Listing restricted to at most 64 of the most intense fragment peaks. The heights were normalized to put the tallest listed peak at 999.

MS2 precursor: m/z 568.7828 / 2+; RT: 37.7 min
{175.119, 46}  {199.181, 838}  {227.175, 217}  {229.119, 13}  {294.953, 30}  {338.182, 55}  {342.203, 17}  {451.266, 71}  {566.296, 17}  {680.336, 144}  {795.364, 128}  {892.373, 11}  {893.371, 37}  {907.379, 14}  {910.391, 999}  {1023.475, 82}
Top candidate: LIDDNDLYR
Probability correct: 99%
Formula: C49H77N13O18
Theoretical neutral mass: 1135.5510 Da
Error: +0.1 ppm
Intensity explained: 98%
Bonds covered: 8 of 8
Protein: Ubiquitin-conjugating enzyme E2 G1 (UBE2G1, P62253)
Measured neutral mass: 1135.551 Da
Order not fixed by the main ion series: none
Assigned peaks: y1+ (175.12); a2+ (199.18); b2+ (227.18); internal-ID (229.12); y2+ (338.18); b3+ (342.20); y3+ (451.27); y4+ (566.30); y5+ (680.34); y6+ (795.36); y7-H2O+ (892.37); y7-NH3+ (893.37); y7+ (910.39); y8+ (1023.48)

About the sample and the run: Biological source: Homo sapiens. Fragmentation = HCD.